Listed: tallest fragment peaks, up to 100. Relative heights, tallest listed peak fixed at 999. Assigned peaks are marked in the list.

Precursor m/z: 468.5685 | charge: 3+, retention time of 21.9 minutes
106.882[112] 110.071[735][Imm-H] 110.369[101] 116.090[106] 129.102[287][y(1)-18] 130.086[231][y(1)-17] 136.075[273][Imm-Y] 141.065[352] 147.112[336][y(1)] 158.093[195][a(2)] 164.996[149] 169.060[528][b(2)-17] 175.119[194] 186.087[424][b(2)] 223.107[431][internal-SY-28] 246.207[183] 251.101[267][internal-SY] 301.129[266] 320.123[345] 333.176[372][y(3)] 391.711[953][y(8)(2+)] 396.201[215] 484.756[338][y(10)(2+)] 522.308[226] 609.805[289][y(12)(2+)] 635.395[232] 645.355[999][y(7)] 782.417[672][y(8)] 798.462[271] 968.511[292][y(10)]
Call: ANSYSVHGAALGEK
P(correct): 90%
Mods: none | Calculated monoisotopic mass: 1402.6841 Da | Mass error: -0.3 ppm | Explained intensity: 73% | Backbone bonds with an ion: 6 of 13 | Measured neutral mass: 1402.684 Da

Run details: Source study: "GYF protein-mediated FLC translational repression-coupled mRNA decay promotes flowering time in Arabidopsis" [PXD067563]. Sample source (organism): Arabidopsis thaliana. Recorded for this sample: material: seedlings; time: 1 week old; genotype: wild type; treatment: GFP-Trap pull-down; extract: GFP-Trap immunoprecipitate, on-bead digest. Protein digestion was performed with trypsin. The instrument was Orbitrap Eclipse, and the fragmentation method was HCD.